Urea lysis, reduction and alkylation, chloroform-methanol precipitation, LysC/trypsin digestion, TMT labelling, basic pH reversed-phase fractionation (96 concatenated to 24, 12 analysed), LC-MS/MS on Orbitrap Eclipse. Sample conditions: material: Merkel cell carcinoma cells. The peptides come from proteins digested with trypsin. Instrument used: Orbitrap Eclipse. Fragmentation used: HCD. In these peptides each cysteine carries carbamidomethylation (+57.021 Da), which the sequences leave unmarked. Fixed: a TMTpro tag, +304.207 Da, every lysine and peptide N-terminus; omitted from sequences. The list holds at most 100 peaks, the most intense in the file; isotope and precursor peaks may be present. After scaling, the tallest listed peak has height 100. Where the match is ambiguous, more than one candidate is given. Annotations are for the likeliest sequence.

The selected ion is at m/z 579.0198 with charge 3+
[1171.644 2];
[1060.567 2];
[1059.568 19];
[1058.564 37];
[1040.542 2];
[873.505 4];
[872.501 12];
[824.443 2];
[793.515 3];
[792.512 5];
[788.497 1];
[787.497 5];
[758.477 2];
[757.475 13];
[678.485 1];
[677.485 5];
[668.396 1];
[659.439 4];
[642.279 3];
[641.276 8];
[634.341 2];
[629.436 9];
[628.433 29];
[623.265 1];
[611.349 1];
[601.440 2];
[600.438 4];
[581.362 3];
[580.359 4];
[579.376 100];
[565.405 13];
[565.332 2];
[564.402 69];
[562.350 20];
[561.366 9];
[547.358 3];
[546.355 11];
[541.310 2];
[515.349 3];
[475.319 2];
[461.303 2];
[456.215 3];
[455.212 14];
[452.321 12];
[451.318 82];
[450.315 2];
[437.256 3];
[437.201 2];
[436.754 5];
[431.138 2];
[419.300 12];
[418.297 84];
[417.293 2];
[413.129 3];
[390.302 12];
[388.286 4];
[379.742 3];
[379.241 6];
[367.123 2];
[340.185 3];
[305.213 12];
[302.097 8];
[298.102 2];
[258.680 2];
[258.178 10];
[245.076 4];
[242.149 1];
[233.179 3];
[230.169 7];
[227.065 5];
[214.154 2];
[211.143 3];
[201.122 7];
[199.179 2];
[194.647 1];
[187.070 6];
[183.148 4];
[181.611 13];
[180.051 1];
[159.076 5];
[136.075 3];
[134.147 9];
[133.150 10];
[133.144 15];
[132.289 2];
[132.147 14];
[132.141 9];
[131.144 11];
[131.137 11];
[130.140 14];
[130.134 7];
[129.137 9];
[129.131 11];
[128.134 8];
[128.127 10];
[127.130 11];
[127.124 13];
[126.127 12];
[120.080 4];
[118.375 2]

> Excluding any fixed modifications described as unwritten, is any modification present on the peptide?
No reportable modification.

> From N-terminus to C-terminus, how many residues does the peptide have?
10 residues.

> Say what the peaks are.
126.127 → reporter
127.124 → reporter
127.130 → reporter
128.127 → reporter
128.134 → reporter
129.131 → reporter
129.137 → reporter
130.134 → reporter
130.140 → reporter
131.137 → reporter
131.144 → reporter
132.141 → reporter
132.147 → reporter
133.144 → reporter
133.150 → reporter
134.147 → reporter
159.076 → int(DA-CO)
183.148 → int(PL-CO)
187.070 → int(DA)
211.143 → int(PL)
227.065 → int(ED-H2O)
245.076 → int(ED)
302.097 → int(DAD)
305.213 → cleaved tag
340.185 → int(PLE)
390.302 → a1
418.297 → b1
419.300 → b1 iso1
431.138 → int(EDAD)
451.318 → y1
452.321 → y1 iso1
455.212 → int(PLED)
456.215 → int(PLED) iso1
515.349 → b2
564.402 → y2
565.405 → y2 iso1
600.438 → a3
601.440 → a3 iso1
628.433 → b3
629.436 → b3 iso1
641.276 → int(PLEDAD)
642.279 → int(PLEDAD) iso1
677.485 → y3
678.485 → y3 iso1
757.475 → b4
758.477 → b4 iso1
792.512 → y4
793.515 → y4 iso1
872.501 → b5
873.505 → b5 iso1
1058.564 → b7
1059.568 → b7 iso1
1060.567 → b7 iso2
1171.644 → b8

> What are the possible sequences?
LPLEDADIIK
P(correct): 0.99

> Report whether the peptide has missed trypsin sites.
No missed cleavages.

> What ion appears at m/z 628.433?
mz=628.433; ion=b3; description=the first 3 residues (LPL), charge 1+